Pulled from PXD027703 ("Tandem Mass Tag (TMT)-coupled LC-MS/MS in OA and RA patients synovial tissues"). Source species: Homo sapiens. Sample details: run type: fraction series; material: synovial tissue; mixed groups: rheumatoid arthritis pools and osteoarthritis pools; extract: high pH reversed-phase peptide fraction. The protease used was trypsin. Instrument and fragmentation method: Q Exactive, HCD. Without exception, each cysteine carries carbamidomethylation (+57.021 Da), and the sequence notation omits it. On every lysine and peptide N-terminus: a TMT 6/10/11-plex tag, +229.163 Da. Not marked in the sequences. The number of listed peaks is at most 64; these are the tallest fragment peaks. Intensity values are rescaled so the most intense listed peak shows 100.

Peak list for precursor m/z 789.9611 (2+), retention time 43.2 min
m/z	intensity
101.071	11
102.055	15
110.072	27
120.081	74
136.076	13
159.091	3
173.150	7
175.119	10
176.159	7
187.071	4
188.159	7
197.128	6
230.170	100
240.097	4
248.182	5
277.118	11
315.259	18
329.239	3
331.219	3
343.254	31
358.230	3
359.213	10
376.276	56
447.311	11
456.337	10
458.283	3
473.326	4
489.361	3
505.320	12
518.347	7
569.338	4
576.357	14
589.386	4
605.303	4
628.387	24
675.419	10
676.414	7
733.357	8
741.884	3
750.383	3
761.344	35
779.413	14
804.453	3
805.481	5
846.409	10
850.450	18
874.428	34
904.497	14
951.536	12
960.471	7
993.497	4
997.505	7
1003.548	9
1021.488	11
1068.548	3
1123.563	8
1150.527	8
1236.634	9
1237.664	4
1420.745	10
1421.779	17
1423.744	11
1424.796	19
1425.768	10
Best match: LIGDFEVAEK
Conf.: firm
PTMs: only the fixed ones | Chemical formula: C67[13C]8H121N13[15N]2O21 | Monoisotopic mass: 1577.9071 Da | Precursor error: +0.4 ppm | Bonds covered: 8 of 9 | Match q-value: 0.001 | Source protein: Apolipoprotein B-100 (APOB, P04114) | Protein positions: 2324-2333 | Taxon: Homo sapiens | Observed mass: 1577.908 Da | Stretches of unproven order: G3-D4
Peak assignments: immonium E 102.055; immonium F 120.081; whole tag 230.170; a_1 315.259; b_1 343.254; y_1 376.276; b_2 456.337; y_2 505.320; y_3 576.357; b_4 628.387; y_4 675.419; y_5 804.453; b_6 904.497; y_6 951.536; b_7 1003.548; y_8 1123.563